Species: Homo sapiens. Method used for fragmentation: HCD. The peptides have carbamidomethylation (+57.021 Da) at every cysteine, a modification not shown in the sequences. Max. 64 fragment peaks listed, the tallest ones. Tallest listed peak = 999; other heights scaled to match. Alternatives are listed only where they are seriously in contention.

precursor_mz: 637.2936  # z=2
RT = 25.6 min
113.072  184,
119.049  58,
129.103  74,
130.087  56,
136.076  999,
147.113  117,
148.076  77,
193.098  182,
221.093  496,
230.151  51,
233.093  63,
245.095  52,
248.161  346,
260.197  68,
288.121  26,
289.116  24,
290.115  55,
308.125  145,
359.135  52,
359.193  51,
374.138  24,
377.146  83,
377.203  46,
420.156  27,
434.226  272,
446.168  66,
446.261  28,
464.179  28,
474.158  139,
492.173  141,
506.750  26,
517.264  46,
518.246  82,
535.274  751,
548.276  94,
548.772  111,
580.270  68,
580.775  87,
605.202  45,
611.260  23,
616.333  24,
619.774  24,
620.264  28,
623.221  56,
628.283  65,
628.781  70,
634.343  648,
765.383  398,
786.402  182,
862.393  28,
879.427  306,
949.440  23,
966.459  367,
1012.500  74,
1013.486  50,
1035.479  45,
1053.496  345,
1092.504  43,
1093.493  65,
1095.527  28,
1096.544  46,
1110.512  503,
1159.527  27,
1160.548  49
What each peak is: y1 = 147.113 | y2 = 248.161 | y3 = 377.203 | y4 = 434.226 | y5 = 535.274 | y6 = 634.343 | y7 = 765.383 | y8 = 879.427 | y9 = 966.459 | y10 = 1053.496 | y11 = 1110.512 | b2 = 221.093 | b3 = 308.125 | y1-H2O = 129.103 | y1-NH3 = 130.087 | y2-H2O = 230.151 | y3-H2O = 359.193 | y5-H2O = 517.264 | y5-NH3 = 518.246 | y6-H2O = 616.333 | y8-NH3 = 862.393 | y9-NH3 = 949.440 | y10-H2O = 1035.479 | y11-H2O = 1092.504 | y11-NH3 = 1093.493 | b3-H2O = 290.115 | b4-H2O = 377.146 | b5-NH3 = 492.173 | b6-NH3 = 623.221 | a2 = 193.098 | prec-H2O 2+ = 628.283 | prec-NH3 2+ = 628.781 | internal-TGE = 288.121 | internal-SSN = 289.116 | internal-SSNM = 420.156 | Y immonium = 136.076
Best hit: YGSSNMVTGETK, 99%
Mods: none | Elemental formula: C52H84N14O21S | Monoisotopic mass: 1272.5656 Da | Mass error: +5.5 ppm | Share of listed intensity explained: 80% | Bond coverage: 11 of 11 | Taxon: Homo sapiens | Order not shown by the fragments: none